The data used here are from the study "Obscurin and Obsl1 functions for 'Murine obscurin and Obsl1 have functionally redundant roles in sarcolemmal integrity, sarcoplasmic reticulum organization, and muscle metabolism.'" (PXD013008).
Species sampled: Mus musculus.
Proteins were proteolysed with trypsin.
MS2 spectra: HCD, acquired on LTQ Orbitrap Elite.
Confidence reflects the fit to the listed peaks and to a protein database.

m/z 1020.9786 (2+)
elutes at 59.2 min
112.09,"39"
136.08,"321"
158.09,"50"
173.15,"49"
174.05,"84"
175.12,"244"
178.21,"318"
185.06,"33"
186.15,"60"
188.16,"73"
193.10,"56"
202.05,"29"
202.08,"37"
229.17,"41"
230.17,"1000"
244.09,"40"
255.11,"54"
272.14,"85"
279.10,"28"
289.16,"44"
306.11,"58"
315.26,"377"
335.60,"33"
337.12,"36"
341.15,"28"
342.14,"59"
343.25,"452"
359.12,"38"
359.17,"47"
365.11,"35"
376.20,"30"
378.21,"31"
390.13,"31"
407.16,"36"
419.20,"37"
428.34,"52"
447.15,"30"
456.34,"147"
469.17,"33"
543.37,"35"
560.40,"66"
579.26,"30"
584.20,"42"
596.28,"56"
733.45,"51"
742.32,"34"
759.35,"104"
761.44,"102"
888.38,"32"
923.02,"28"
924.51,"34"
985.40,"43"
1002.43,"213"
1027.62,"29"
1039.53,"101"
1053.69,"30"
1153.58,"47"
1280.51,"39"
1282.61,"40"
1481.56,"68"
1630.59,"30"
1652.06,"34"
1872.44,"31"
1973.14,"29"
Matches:
1. (+229.16)-LISW(+31.99)YDNEYGYSNR 0.90
Chemical formula: C89[13C]4H130N21[15N]O30 | Calculated mass: 2039.9428 Da | Error: -0.1 ppm | Matched intensity: 74% | Cleavages seen: 12 of 13
Peaks accounted for: 112.09 [Imm-R-NH3], 136.08 [Imm-Y], 158.09 [y1-NH3], 175.12 [y1], 202.08 [internal SN], 230.17 [tag ion], 244.09 [internal NE], 272.14 [y2-NH3], 289.16 [y2], 306.11 [internal SW(+31.99)], 315.26 [a1], 343.25 [b1], 359.12 [internal DNE], 359.17 [y3-NH3], 376.20 [y3], 407.16 [internal NEY], 419.20 [internal ISW(+31.99)], 428.34 [a2], 456.34 [b2], 469.17 [internal SW(+31.99)Y], 543.37 [b3], 579.26 [y5-NH3], 584.20 [internal SW(+31.99)YD], 596.28 [y5], 742.32 [y6-NH3], 759.35 [y6], 761.44 [b4], 888.38 [y7], 924.51 [b5], 985.40 [y8-NH3], 1002.43 [y8], 1039.53 [b6], 1153.58 [b7], 1280.51 [y10], 1282.61 [b8], 1481.56 [y11-NH3]